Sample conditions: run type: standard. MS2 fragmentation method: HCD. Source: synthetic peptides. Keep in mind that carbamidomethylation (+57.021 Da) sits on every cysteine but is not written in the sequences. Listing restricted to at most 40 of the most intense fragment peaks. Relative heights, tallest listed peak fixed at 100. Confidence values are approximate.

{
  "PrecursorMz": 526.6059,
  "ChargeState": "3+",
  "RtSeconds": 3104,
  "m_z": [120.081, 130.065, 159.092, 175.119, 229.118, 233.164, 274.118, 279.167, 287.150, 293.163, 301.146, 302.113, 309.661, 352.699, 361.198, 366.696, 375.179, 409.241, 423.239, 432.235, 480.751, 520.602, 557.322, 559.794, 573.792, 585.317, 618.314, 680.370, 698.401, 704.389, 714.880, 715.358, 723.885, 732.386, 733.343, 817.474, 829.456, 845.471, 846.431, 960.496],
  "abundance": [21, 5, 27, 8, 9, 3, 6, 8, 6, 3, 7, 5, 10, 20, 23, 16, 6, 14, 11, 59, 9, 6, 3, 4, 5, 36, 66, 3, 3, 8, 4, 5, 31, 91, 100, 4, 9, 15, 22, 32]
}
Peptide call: MSRPLFLDWAWR - high
Mods: none | Formula: C75H108N20O16S | Intensity explained: 90% | Bond coverage: 10 of 11 | Precursor neutral mass: 1576.796 Da | Order not fixed by the main ion series: P4-L5
Fragment annotation:
y1 175.119
y2 361.198
y3 432.235
y4 618.314
y4(2+) 309.661
y5 733.343
y6 846.431
y10(2+) 680.370
y11(2+) 723.885
b3 375.179
b5 585.317
b5(2+) 293.163
b6 732.386
b6(2+) 366.696
b7 845.471
b7(2+) 423.239
b8 960.496
b8(2+) 480.751
b9(2+) 573.792
y4-17(2+) 301.146
y11-18(2+) 714.880
b6-17 715.358
a5 557.322
a6 704.389
a7 817.474
precursor-18(3+) 520.602
LD internal 229.118
DW-28 internal 274.118
DW internal 302.113
imm F 120.081
imm W 159.092